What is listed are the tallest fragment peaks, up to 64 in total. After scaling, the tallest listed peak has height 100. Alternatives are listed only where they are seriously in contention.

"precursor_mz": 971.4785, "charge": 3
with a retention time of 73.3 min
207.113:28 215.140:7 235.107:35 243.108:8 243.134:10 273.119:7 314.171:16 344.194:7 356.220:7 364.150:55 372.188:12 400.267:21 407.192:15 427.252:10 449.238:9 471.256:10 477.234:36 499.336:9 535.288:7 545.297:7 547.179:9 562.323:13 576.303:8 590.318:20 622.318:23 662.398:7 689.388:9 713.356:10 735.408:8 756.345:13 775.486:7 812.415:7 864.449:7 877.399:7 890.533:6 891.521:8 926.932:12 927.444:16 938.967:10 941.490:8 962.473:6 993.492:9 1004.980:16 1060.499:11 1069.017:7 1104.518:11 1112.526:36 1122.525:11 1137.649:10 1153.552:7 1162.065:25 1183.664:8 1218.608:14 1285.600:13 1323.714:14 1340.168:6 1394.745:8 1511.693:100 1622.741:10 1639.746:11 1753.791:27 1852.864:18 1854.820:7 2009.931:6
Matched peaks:
* 407.192 = y3
* 535.288 = y4
* 622.318 = y5
* 735.408 = y6
* 864.449 = y7
* 993.492 = y8
* 1122.525 = y9
* 1285.600 = y10
* 1511.693 = y12
* 756.345 = y12²⁺
* 1639.746 = y13
* 1753.791 = y14
* 877.399 = y14²⁺
* 1852.864 = y15
* 926.932 = y15²⁺
* 1004.980 = y17²⁺
* 1069.017 = y18²⁺
* 1112.526 = y19²⁺
* 1162.065 = y20²⁺
* 1218.608 = y21²⁺
* 235.107 = b2
* 364.150 = b3
* 477.234 = b4
* 590.318 = b5
* 689.388 = b6
* 1104.518 = y9-H2O
* 1622.741 = y13-NH3
* 1060.499 = y18-NH3²⁺
* 1153.552 = y20-NH3²⁺
* 207.113 = a2
* 449.238 = a4
* 562.323 = a5
* 215.140 = int. EL-CO
* 243.108 = int. NQ
* 243.134 = int. EL
* 273.119 = int. SQG
* 314.171 = int. AEL
* 356.220 = int. ELL
* 372.188 = int. VSQG
* 427.252 = int. AELL
Hits:
#1 YAELLVSQGVVNQPEYEEEISKYD(-h2o)K - 90%
Modified residues: dehydration on D24
Share of listed intensity explained: 76%
Bond coverage: 19 of 24
Protein: 2-oxoglutarate dehydrogenase complex component E1 (Ogdh, Q60597)
Residues: 540-564
Residues whose order the peaks leave open: Y1-A2, G9-V10, P14-E15, Y23-K25

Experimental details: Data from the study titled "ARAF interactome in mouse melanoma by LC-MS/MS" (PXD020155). The sample material stems from Mus musculus. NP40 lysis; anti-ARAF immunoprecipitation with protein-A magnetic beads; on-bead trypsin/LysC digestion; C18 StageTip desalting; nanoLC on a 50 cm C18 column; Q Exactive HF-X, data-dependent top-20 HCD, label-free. Recorded for this sample: strain: NRAS-mutated mouse melanoma cells; material: cultured melanoma cells; medium: HAM F-12 with 10% fetal bovine serum; extract: anti-ARAF immunoprecipitation, on-bead tryptic digest. enzyme=trypsin. Measured on Q Exactive HF-X (HCD).